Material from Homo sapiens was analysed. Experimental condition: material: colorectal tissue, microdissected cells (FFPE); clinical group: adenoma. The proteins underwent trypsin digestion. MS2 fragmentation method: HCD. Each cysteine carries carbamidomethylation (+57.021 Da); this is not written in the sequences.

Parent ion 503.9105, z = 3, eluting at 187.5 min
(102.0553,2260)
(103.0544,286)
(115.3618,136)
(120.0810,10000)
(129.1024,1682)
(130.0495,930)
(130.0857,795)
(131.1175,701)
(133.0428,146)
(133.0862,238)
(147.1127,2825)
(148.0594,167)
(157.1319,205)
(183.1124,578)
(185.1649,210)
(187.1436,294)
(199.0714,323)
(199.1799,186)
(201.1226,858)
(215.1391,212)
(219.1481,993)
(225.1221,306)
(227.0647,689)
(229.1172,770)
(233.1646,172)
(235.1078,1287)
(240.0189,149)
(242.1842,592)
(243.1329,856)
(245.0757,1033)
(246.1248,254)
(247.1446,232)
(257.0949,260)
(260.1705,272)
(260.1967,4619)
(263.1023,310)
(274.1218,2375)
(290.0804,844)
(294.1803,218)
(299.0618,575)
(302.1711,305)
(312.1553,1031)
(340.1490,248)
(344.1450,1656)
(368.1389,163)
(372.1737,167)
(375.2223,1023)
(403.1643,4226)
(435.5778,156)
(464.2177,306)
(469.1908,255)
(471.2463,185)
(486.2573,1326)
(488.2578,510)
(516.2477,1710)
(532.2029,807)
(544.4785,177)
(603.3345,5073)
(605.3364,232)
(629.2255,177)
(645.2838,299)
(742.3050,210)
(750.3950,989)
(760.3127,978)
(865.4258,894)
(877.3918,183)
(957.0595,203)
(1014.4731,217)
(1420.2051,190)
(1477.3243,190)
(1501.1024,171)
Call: LCELEDFVEDLK 99%
Elemental formula: C66H104N14O24S; Precursor mass error: +1.9 ppm; Share of listed intensity explained: 83%; From protein: Sickle tail protein homolog (KIAA1217, Q5T5P2); Residues: 725-736; Neutral mass: 1508.710 Da
Peak labels:
- Imm-F, 120.0810
- y5+, 603.3345
- y2+, 260.1967
- b3+, 403.1643
- y1+, 147.1127
- b2+, 274.1218
- Imm-E, 102.0553
- b4+, 516.2477
- y1-H2O+, 129.1024
- VED internal, 344.1450
- y4-H2O+, 486.2573
- DF-CO internal, 235.1078
- ED internal, 245.0757
- y3+, 375.2223
- FV-CO internal, 219.1481
- y6+, 750.3950
- b6+, 760.3127
- y7+, 865.4258
- VE-CO internal, 201.1226
- EL internal, 243.1329
- CE internal, 290.0804
- CELE internal, 532.2029
- y1-NH3+, 130.0857
- VE internal, 229.1172
- ED-H2O internal, 227.0647
- y2-H2O+, 242.1842
- DF internal, 263.1023
- EL-H2O internal, 225.1221
- y5++, 302.1711
- a2+, 246.1248
- FV internal, 247.1446
- EL-CO internal, 215.1391
- b6-H2O+, 742.3050
- ELE internal, 372.1737
- Imm-C(cam), 133.0428